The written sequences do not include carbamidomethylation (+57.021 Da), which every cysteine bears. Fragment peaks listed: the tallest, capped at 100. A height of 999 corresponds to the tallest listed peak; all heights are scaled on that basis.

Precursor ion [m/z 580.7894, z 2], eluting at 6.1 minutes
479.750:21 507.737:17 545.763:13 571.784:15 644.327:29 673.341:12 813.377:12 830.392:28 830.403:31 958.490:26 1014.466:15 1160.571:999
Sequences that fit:
- AMKGERPEDK 0.90
PTMs: none
Precursor error: -1.1 ppm
Matched intensity: 97%
Protein's organism: Caulobacter vibrioides
Neutral mass: 1159.564 Da
Fragment matches: [(479.750, "y8^2+"), (507.737, "b9^2+"), (571.784, "p-18^2+"), (644.327, "y5"), (673.341, "b6"), (813.377, "y7-17"), (830.403, "y7"), (958.490, "y8"), (1014.466, "b9"), (1160.571, "p")]

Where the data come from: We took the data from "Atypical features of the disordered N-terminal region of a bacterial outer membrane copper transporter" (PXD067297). Sample: Caulobacter vibrioides NA1000. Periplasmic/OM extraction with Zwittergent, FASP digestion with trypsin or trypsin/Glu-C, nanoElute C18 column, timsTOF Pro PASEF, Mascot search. Recorded for this sample: strain: NA1000; medium: PYE. Proteolysis was carried out with trypsin. Note that the instrument was timsTOF Pro.